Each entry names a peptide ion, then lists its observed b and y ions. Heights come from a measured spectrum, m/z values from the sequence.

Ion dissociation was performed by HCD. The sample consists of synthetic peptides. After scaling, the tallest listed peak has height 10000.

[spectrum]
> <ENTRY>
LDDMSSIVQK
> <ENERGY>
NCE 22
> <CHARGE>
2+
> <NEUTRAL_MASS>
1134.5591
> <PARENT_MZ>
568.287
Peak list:
x 907.46; int 10000; annotation y8
x 661.39; int 8501; annotation y6
x 229.12; int 7002; annotation b2
x 344.15; int 5698; annotation b3
x 1022.48; int 4099; annotation y9
x 574.36; int 3101; annotation y5
x 792.43; int 2700; annotation y7
x 374.24; int 1801; annotation y3
x 147.11; int 1600; annotation y1
x 275.17; int 1500; annotation y2
x 475.19; int 1200; annotation b4
x 562.22; int 800; annotation b5
x 487.32; int 700; annotation y4
x 989.46; int 600; annotation b9
x 454.23; int 500; annotation y8++
x 762.33; int 400; annotation b7
x 861.40; int 400; annotation b8
x 649.25; int 300; annotation b6
x 511.74; int 200; annotation y9++

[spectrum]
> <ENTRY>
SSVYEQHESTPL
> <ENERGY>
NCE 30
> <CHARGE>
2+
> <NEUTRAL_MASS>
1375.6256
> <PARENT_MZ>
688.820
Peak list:
x 229.15; int 10000; annotation y2
x 1148.49; int 1200; annotation b10
x 960.41; int 900; annotation b8
x 1047.44; int 700; annotation b9
x 1103.50; int 700; annotation y9
x 175.07; int 400; annotation b2
x 274.14; int 400; annotation b3
x 330.20; int 400; annotation y3
x 831.36; int 400; annotation b7
x 683.34; int 200; annotation y6
x 940.44; int 200; annotation y8
x 566.25; int 100; annotation b5
x 811.39; int 100; annotation y7
x 1202.57; int 100; annotation y10

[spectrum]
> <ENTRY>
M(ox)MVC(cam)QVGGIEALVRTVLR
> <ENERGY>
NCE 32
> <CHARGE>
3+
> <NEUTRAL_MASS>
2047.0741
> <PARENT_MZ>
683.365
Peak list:
x 835.97; int 10000; annotation y15++
x 885.51; int 8799; annotation y16++
x 642.39; int 6401; annotation y12++
x 279.08; int 3999; annotation b2
x 691.93; int 3601; annotation y13++
x 755.96; int 3501; annotation y14++
x 378.15; int 2100; annotation b3
x 613.88; int 700; annotation y11++
x 175.12; int 600; annotation y1
x 464.31; int 400; annotation y8++
x 538.18; int 300; annotation b4
x 666.24; int 300; annotation b5
x 951.03; int 300; annotation y17++
x 528.83; int 200; annotation y9++
x 765.31; int 200; annotation b6
x 488.32; int 100; annotation y4
x 585.37; int 100; annotation y10++

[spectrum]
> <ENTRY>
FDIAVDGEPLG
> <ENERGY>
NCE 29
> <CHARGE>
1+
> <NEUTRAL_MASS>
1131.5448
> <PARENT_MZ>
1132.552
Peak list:
x 286.18; int 10000; annotation y3
x 447.22; int 5801; annotation b4
x 376.19; int 4399; annotation b3
x 847.38; int 2800; annotation b8
x 546.29; int 2600; annotation b5
x 263.10; int 1200; annotation b2
x 661.32; int 1100; annotation b6
x 718.34; int 900; annotation b7
x 189.12; int 700; annotation y2
x 686.34; int 600; annotation y7
x 587.27; int 500; annotation y6
x 415.22; int 300; annotation y4
x 944.44; int 200; annotation b9
x 1057.52; int 200; annotation b10
x 757.37; int 100; annotation y8

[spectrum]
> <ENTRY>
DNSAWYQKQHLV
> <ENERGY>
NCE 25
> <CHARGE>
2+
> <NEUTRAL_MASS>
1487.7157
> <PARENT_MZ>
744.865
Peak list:
x 629.78; int 10000; annotation b10++
x 686.33; int 9302; annotation b11++
x 915.50; int 3000; annotation y7
x 687.35; int 2300; annotation y11++
x 388.15; int 2000; annotation b4
x 1101.58; int 1801; annotation y8
x 368.23; int 1600; annotation y3
x 752.44; int 1600; annotation y6
x 551.30; int 1500; annotation y8++
x 574.23; int 1500; annotation b5
x 624.38; int 1500; annotation y5
x 230.08; int 1400; annotation b2
x 317.11; int 1200; annotation b3
x 586.81; int 1100; annotation y9++
x 231.17; int 1000; annotation y2
x 1121.50; int 1000; annotation b9
x 496.29; int 800; annotation y4
x 737.29; int 500; annotation b6
x 1172.62; int 500; annotation y9
x 865.35; int 300; annotation b7
x 1258.56; int 300; annotation b10
x 458.26; int 100; annotation y7++
x 993.44; int 100; annotation b8

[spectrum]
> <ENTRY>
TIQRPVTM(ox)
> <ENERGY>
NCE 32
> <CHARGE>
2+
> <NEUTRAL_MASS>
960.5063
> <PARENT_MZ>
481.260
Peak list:
x 747.38; int 10000; annotation y6
x 166.05; int 7202; annotation y1
x 267.10; int 2100; annotation y2
x 215.14; int 1500; annotation b2
x 619.32; int 1500; annotation y5
x 695.42; int 1400; annotation b6
x 796.47; int 1000; annotation b7
x 499.30; int 600; annotation b4
x 463.22; int 500; annotation y4

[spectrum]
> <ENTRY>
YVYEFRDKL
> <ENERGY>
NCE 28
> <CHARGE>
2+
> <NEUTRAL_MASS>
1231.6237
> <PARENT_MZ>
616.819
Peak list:
x 970.50; int 10000; annotation y7
x 485.75; int 2900; annotation y7++
x 263.14; int 2700; annotation b2
x 807.44; int 1899; annotation y6
x 678.39; int 1600; annotation y5
x 535.29; int 1000; annotation y8++
x 1069.57; int 800; annotation y8
x 973.44; int 400; annotation b7
x 426.20; int 300; annotation b3
x 260.20; int 200; annotation y2
x 531.32; int 200; annotation y4
x 555.24; int 200; annotation b4
x 858.41; int 200; annotation b6
x 551.27; int 100; annotation b8++
x 1101.54; int 100; annotation b8

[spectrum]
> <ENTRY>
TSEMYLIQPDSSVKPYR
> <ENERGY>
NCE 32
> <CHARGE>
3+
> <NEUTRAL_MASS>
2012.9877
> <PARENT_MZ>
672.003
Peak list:
x 1048.54; int 10000; annotation y9
x 524.77; int 7998; annotation y9++
x 318.13; int 4399; annotation b3
x 435.24; int 3401; annotation y3
x 189.09; int 2700; annotation b2
x 645.35; int 2000; annotation y11++
x 1176.60; int 1899; annotation y10
x 701.89; int 1600; annotation y12++
x 836.46; int 1600; annotation y7
x 783.42; int 1400; annotation y13++
x 418.73; int 1300; annotation y7++
x 563.33; int 1300; annotation y4
x 588.80; int 1300; annotation y10++
x 449.17; int 1100; annotation b4
x 1289.68; int 700; annotation y11
x 175.12; int 600; annotation y1
x 951.49; int 600; annotation y8
x 662.40; int 500; annotation y5
x 749.43; int 500; annotation y6
x 476.25; int 400; annotation y8++
x 612.23; int 400; annotation b5
x 848.94; int 400; annotation y14++
x 725.32; int 300; annotation b6
x 375.22; int 200; annotation y6++
x 913.46; int 100; annotation y15++
x 1402.77; int 100; annotation y12

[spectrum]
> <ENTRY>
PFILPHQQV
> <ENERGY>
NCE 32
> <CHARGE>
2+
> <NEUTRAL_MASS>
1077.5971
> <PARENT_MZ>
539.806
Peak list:
x 608.32; int 10000; annotation y5
x 245.13; int 9702; annotation b2
x 118.09; int 7202; annotation y1
x 358.21; int 4099; annotation b3
x 511.26; int 3401; annotation y4
x 721.40; int 3301; annotation y6
x 834.48; int 2600; annotation y7
x 981.55; int 2300; annotation y8
x 417.24; int 1500; annotation b7++
x 481.27; int 1300; annotation b8++
x 471.30; int 1100; annotation b4
x 374.20; int 900; annotation y3
x 705.41; int 600; annotation b6

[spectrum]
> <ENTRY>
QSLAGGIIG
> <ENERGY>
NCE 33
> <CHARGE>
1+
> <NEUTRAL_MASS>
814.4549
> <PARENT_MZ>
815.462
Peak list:
x 329.18; int 10000; annotation b3
x 514.26; int 5967; annotation b6
x 627.35; int 5088; annotation b7
x 216.10; int 4385; annotation b2
x 400.22; int 3333; annotation b4
x 189.12; int 2280; annotation y2
x 457.24; int 1404; annotation b5

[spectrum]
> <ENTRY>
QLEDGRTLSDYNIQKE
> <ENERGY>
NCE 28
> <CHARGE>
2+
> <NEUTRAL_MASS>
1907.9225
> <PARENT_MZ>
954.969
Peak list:
x 276.16; int 10000; annotation y2
x 1115.53; int 6001; annotation b10
x 1505.72; int 5601; annotation b13
x 404.21; int 4800; annotation y3
x 794.40; int 4800; annotation y6
x 696.82; int 4399; annotation b12++
x 1392.64; int 3999; annotation b12
x 712.36; int 3201; annotation y12++
x 1633.78; int 3201; annotation b14
x 242.15; int 2800; annotation b2
x 881.44; int 2400; annotation b15++
x 1278.60; int 2400; annotation b11
x 753.37; int 2000; annotation b13++
x 517.30; int 1600; annotation y4
x 817.39; int 1600; annotation b14++
x 890.94; int 1600; annotation y15++
x 913.47; int 1600; annotation b8
x 631.34; int 1200; annotation y5
x 639.80; int 1200; annotation b11++
x 769.88; int 1200; annotation y13++
x 800.39; int 1200; annotation b7
x 1423.72; int 1200; annotation y12
x 558.27; int 800; annotation b10++
x 699.34; int 800; annotation b6
x 834.40; int 800; annotation y14++
x 909.43; int 800; annotation y7
x 996.46; int 800; annotation y8
x 1000.51; int 800; annotation b9
x 1109.55; int 800; annotation y9
x 148.06; int 400; annotation y1
x 371.19; int 400; annotation b3
x 486.22; int 400; annotation b4

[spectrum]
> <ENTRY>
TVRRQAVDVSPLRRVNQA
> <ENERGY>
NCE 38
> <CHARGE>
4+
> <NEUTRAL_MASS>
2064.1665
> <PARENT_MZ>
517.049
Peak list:
x 463.76; int 10000; annotation b8++
x 570.34; int 6631; annotation y10++
x 627.85; int 5283; annotation y11++
x 556.81; int 4382; annotation b10++
x 616.69; int 4158; annotation b16+++
x 513.30; int 3821; annotation b9++
x 677.38; int 2698; annotation y12++
x 201.12; int 1573; annotation b2
x 257.17; int 1236; annotation b4++
x 520.80; int 1236; annotation y9++
x 712.90; int 1124; annotation y13++
x 477.29; int 899; annotation y8++
x 587.33; int 899; annotation y5
x 578.68; int 787; annotation b15+++
x 321.20; int 562; annotation b5++
x 776.93; int 562; annotation y14++
x 218.11; int 337; annotation y2
x 356.71; int 337; annotation b6++
x 493.62; int 337; annotation b13+++
x 641.38; int 337; annotation b5
x 332.16; int 225; annotation y3
x 357.22; int 225; annotation b3
x 406.25; int 225; annotation b7++
x 545.66; int 225; annotation b14+++
x 605.34; int 225; annotation b11++
x 622.36; int 225; annotation y16+++
x 655.38; int 225; annotation y17+++
x 661.88; int 225; annotation b12++